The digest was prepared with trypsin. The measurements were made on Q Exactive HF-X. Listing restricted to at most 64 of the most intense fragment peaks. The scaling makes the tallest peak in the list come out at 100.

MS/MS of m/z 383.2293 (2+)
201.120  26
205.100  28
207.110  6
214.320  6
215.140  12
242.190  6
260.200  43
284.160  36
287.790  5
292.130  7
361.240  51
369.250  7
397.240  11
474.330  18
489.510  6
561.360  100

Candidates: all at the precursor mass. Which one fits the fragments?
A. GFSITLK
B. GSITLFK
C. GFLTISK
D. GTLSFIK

A, sequence GFSITLK. Looking at matched b and y ions, we get 6 for A, 0 for B, 2 for C and 1 for D.

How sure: 95%
Peak identities:
- 205.100: b2
- 215.140: internal IT
- 260.200: y2
- 292.130: b3
- 361.240: y3
- 474.330: y4
- 561.360: y5